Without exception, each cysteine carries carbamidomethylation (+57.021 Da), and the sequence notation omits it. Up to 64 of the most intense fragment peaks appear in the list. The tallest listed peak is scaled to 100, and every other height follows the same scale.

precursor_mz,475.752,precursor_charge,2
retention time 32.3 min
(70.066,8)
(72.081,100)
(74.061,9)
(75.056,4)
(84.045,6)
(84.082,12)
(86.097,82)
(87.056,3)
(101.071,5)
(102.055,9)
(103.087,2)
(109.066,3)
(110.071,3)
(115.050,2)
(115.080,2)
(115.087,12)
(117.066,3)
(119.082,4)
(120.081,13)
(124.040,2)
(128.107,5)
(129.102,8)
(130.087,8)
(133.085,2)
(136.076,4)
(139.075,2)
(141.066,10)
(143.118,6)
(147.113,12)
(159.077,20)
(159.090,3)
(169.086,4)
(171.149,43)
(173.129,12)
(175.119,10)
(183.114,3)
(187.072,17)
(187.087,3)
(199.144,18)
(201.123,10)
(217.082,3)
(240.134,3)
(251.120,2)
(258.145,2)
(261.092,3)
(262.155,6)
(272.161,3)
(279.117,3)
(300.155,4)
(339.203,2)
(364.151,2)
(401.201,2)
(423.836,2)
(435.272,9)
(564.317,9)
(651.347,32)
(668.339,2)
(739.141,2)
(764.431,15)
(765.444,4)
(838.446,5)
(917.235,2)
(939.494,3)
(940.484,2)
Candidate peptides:
1. GELSEFIR [very high, 98%]
Mods: none | Backbone bonds with an ion: 5 of 7 | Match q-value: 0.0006 | Protein: ABC transporter, ATP-binding protein (ANACAC_03753, B0MJE1) | Residues: 258-265 | Measured neutral mass: 949.489 Da
Assigned peaks:
175.12 → y_1
435.27 → y_3
564.32 → y_4
651.35 → y_5
764.43 → y_6
187.07 → b_2
300.16 → b_3
159.08 → a_2
272.16 → a_3
364.15 → int(SEF)
84.05 → imm E-18
86.10 → imm L/I
102.06 → imm E
120.08 → imm F

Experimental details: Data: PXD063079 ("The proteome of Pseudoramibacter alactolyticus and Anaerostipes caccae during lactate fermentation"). The study covers Anaerostipes caccae and Pseudoramibacter alactolyticus. Sample details: material: cells; time: mid-exponential phase. Digestion was done with trypsin. The peptide ions were fragmented by HCD; the mass spectrometer was Q Exactive.